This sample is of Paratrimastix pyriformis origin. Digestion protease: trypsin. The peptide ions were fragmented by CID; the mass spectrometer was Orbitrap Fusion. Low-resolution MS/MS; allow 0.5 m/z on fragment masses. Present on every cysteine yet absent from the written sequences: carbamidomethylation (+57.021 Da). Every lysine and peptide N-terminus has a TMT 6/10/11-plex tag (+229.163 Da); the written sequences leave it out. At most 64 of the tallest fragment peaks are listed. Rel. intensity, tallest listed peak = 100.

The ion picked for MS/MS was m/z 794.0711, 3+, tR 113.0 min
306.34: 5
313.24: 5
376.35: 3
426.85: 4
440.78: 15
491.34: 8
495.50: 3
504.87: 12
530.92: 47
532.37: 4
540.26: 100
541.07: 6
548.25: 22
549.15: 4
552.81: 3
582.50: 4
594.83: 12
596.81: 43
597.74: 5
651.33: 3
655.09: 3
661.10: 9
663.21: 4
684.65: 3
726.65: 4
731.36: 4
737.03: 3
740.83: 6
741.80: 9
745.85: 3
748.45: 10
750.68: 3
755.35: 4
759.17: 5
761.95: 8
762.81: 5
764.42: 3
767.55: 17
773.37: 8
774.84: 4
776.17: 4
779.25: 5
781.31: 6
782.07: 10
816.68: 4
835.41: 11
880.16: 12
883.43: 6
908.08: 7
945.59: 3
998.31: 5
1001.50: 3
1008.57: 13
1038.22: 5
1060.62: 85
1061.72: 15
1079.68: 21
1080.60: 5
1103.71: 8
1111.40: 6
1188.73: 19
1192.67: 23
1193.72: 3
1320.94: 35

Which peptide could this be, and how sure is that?
YMQDIQAIQPQSSLGGQMR (0.99)

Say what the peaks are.
y2+ = 306.34, y4+ = 491.34, y5+ = 548.25, y7+ = 748.45, y8+ = 835.41, y10+ = 1060.62, y10++ = 530.92, y11+ = 1188.73, y11++ = 594.83, y12++ = 651.33, b4+ = 767.55, b5++ = 440.78, b6+ = 1008.57, b6++ = 504.87, b7+ = 1079.68, b7++ = 540.26, b8+ = 1192.67, b8++ = 596.81, b9+ = 1320.94, b9++ = 661.10, b11++ = 773.37, b17++ = 1038.22, b18++ = 1103.71, y5+ isotope = 549.15, y10+ isotope = 1061.72, b7+ isotope = 1080.60, b8+ isotope = 1193.72

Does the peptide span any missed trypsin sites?
There are none.

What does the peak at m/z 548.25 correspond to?
The ion at m/z 548.25 is y5+, corresponding to the last 5 residues (GGQMR), charge 1+.

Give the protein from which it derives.
Linear gramicidin synthase subunit C (PAPYR_2616, A0ABQ8UQN4), residues 11795 to 11813.